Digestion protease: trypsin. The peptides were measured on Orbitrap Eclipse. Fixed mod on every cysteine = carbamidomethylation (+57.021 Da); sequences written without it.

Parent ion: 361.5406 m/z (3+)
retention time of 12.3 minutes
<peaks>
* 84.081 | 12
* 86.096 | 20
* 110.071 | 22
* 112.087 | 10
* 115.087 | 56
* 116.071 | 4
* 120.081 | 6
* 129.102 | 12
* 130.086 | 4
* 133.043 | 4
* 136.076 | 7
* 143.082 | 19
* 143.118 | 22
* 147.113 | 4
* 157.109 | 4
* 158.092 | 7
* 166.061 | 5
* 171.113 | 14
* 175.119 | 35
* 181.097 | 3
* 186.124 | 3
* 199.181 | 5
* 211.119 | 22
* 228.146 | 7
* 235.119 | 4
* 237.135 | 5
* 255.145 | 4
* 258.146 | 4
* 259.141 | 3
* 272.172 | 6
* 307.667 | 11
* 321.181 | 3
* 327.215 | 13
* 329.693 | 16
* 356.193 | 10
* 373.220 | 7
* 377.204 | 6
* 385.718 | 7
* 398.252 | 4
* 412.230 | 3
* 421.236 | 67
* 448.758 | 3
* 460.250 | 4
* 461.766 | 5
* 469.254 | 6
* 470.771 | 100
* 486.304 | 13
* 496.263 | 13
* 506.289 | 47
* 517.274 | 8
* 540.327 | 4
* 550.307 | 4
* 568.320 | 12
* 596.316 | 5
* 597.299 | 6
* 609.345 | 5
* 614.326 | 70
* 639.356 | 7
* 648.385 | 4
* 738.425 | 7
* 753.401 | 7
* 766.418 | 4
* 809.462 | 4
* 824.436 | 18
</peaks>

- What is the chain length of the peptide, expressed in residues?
  Its length is 11 residues.

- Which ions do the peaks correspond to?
  175.119 = y1+, 373.220 = y3+, 460.250 = y4+, 517.274 = y5+, 259.141 = y5++, 614.326 = y6+, 307.667 = y6++, 385.718 = y7++, 421.236 = y8++, 470.771 = y9++, 506.289 = y10++, 143.082 = b2+, 157.109 = y1-H2O+, 158.092 = y1-NH3+, 356.193 = y3-NH3+, 596.316 = y6-H2O+, 597.299 = y6-NH3+, 753.401 = y7-NH3+, 377.204 = y7-NH3++, 824.436 = y8-NH3+, 412.230 = y8-H2O++, 461.766 = y9-H2O++, 115.087 = a2+, 143.118 = internal-AV-CO, 171.113 = internal-AV, 228.146 = internal-AR, 327.215 = internal-VAR, 398.252 = internal-AVAR, 112.087 = imm R-NH3

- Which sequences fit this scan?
  AAVARPGSPTR [98%]

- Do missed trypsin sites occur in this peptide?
  Zero.

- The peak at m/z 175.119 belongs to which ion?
  The peak at m/z 175.119 is the ion y1+, which here means the last residue (R), charge 1+.

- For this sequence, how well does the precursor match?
  Theoretical m/z = 361.5404, thus error = +0.7 ppm.

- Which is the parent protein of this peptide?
  Transmembrane protein (TGME49_311230, A0A125YPQ0), residues 2949 to 2959.